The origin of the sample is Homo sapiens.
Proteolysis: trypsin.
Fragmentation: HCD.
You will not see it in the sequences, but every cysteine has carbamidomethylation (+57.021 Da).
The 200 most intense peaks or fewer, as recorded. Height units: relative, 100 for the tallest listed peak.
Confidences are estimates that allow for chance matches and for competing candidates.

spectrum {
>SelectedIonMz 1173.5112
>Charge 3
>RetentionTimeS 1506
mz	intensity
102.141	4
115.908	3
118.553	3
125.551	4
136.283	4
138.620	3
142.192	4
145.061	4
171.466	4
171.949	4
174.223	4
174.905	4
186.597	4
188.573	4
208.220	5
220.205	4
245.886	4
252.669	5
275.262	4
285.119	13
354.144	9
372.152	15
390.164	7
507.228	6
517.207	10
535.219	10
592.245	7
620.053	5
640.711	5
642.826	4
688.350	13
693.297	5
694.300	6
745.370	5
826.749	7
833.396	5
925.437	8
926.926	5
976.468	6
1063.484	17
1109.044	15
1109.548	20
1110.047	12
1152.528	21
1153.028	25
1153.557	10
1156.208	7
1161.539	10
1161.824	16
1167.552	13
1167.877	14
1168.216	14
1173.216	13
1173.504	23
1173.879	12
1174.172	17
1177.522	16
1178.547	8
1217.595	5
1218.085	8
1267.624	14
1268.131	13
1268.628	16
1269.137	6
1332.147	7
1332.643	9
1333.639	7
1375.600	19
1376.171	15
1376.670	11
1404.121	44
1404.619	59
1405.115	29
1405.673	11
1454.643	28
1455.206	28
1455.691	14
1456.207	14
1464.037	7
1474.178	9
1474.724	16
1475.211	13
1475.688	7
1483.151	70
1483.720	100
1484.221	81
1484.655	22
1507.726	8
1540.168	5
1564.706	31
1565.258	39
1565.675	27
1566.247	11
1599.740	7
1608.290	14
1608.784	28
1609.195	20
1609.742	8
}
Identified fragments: {"688.350": "y7", "745.370": "y8 +G", "1063.484": "y12", "1177.522": "y13 +N", "1152.528": "y24 2+", "1375.600": "y28 2+", "1404.121": "y29 2+ +G", "1454.643": "y30 2+ +T", "1483.151": "y31 2+ +G", "1564.706": "y32 2+ +Y", "390.164": "b5", "285.119": "b4-H2O", "372.152": "b5-H2O", "535.219": "b6-H2O", "592.245": "b7-H2O", "693.297": "b8-H2O", "694.300": "b8-H2O 13C", "1153.028": "y24 2+ 13C", "1404.619": "y29 2+ 13C", "1405.115": "y29 2+ 13C2"}
Sequence: GGSTSYGTGSETESPRNPSSAGSWNSGSSGPGSTGNR via the M+1 peak
P(correct): 90%
PTMs: none
Monoisotopic mass: 3516.5010 Da
Bonds covered: 10 of 36
Source protein: Fibrinogen alpha chain (FGA, P02671)
Order taken from the database: G1-S5, S10-E13, S14-W24, S26-S29, P31-R37